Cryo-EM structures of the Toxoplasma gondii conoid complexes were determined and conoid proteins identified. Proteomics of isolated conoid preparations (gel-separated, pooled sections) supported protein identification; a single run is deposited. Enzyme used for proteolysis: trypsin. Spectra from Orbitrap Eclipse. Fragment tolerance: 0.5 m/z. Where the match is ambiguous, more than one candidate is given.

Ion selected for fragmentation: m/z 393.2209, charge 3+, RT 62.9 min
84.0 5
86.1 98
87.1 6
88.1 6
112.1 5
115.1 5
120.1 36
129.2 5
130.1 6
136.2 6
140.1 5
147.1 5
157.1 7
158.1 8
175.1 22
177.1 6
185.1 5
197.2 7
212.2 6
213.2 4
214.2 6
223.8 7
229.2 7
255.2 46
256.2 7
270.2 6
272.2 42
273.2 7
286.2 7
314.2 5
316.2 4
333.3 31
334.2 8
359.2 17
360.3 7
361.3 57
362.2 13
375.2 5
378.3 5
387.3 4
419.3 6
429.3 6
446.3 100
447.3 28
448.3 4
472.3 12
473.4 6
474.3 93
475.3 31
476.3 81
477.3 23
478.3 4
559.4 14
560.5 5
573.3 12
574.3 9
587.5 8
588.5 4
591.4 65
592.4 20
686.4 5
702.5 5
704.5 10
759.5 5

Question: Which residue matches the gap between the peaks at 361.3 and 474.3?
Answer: Between the peaks lies a gap of 113.0, matching leucine or isoleucine (L/I), for which the residue mass is 113.1.

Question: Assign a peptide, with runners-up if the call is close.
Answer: RGFILDGFPR
Assignment confidence: 99%

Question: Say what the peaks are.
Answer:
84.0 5 ?
86.1 98 immonium L/I
87.1 6 ?
88.1 6 ?
112.1 5 ?
115.1 5 ?
120.1 36 immonium F
129.2 5 a1
130.1 6 ?
136.2 6 ?
140.1 5 ?
147.1 5 ?
157.1 7 y1-H2O
158.1 8 y1-NH3
175.1 22 y1
177.1 6 ?
185.1 5 ?
197.2 7 b2-NH3
212.2 6 ?
213.2 4 ?
214.2 6 b2
223.8 7 ?
229.2 7 ?
255.2 46 y2-NH3
256.2 7 ?
270.2 6 ?
272.2 42 y2
273.2 7 ?
286.2 7 ?
314.2 5 ?
316.2 4 ?
333.3 31 a3
334.2 8 ?
359.2 17 ?
360.3 7 ?
361.3 57 b3
362.2 13 b3 isotope
375.2 5 ?
378.3 5 ?
387.3 4 ?
419.3 6 y3
429.3 6 ?
446.3 100 a4
447.3 28 ?
448.3 4 ?
472.3 12 ?
473.4 6 ?
474.3 93 b4
475.3 31 b4 isotope
476.3 81 y4
477.3 23 y4 isotope
478.3 4 ?
559.4 14 a5
560.5 5 ?
573.3 12 y5-H2O
574.3 9 ?
587.5 8 b5
588.5 4 b5 isotope
591.4 65 y5
592.4 20 y5 isotope
686.4 5 ?
702.5 5 b6
704.5 10 y6
759.5 5 b7

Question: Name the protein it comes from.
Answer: Adenylate kinase, putative (TGME49_224900, A0A125YJX9), residues 115 to 124.

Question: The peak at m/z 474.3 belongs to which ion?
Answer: m/z 474.3 is identified as b4, representing the first 4 residues (RGFI), charge 1+.

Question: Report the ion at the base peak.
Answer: The peak at m/z 446.3 belongs to a4, i.e. the first 4 residues (RGFI), charge 1+, minus CO.